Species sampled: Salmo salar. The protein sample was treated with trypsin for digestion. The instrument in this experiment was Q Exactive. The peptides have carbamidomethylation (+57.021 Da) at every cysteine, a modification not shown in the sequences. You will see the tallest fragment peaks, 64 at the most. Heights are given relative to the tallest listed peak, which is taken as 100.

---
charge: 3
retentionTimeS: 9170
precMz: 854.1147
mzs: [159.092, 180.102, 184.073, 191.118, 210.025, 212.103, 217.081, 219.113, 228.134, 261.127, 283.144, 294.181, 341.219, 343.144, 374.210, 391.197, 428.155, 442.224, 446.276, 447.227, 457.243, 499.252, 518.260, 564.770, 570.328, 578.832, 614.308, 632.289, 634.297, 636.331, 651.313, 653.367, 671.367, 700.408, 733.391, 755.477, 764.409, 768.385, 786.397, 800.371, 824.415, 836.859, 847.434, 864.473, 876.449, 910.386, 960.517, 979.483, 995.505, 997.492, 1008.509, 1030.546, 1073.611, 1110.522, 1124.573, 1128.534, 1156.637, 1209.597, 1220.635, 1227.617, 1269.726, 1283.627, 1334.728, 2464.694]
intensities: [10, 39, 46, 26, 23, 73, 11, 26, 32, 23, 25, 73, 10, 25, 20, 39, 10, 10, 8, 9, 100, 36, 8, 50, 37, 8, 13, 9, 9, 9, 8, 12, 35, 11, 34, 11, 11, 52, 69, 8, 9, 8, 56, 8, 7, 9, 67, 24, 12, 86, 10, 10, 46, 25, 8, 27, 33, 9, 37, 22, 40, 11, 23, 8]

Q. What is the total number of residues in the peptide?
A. Number of residues: 21.

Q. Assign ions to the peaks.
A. 212.103 is PN internal; 217.081 is b2; 228.134 is LN internal; 261.127 is LM(+15.99) internal; 294.181 is y2; 341.219 is LLN internal; 343.144 is PNM internal; 374.210 is LM(+15.99)L internal; 391.197 is LNY internal; 457.243 is y3; 499.252 is b9(2+); 564.770 is b10(2+); 570.328 is y4; 614.308 is b11(2+); 653.367 is b6-18; 671.367 is b6; 733.391 is y5; 768.385 is b7-18; 786.397 is b7; 847.434 is y6; 960.517 is y7; 979.483 is b9-18; 997.492 is b9; 1110.522 is b10-18; 1128.534 is b10; 1156.637 is y9-64; 1209.597 is b11-18; 1220.635 is y9; 1269.726 is y10-64

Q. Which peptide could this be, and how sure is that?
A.
#1 ESLKNVDPNMVLM(+15.99)LLNYLYFK (prob. 99%)

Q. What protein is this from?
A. Heparin cofactor 2 (LOC106603687, A0A1S3RLE8), residues 290 to 310.